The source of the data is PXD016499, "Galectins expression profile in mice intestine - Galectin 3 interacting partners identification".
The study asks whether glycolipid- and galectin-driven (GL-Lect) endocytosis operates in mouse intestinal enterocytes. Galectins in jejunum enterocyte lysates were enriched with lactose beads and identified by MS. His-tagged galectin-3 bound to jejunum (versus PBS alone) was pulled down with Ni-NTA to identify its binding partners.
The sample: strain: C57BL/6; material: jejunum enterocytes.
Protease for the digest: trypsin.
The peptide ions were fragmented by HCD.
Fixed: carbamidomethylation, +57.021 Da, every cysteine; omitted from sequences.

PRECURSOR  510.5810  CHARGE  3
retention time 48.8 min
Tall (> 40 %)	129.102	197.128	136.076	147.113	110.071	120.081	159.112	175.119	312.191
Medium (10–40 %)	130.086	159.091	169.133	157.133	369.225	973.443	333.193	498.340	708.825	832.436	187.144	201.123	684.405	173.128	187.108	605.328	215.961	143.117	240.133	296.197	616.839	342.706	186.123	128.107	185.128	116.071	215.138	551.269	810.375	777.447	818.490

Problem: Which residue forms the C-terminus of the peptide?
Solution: K = lysine.

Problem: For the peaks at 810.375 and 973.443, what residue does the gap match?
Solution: The match is tyrosine (Y): gap 163.068, residue mass 163.063.

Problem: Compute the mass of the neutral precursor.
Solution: 1528.721 Da, which is the difference m/z − 1.00728 multiplied by 3.

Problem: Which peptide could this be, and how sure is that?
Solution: IADEKYNDTFWK (very high)

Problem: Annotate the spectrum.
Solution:
120.081	immonium F
129.102	y1-H2O
130.086	y1-NH3
136.076	immonium Y
147.113	y1
157.133	a2
159.091	immonium W
185.128	b2
333.193	y2
551.269	y8^2+
708.825	y11^2+
810.375	y6
973.443	y7

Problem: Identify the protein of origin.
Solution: Endoplasmin (Hsp90b1, P08113), residues 475 to 486.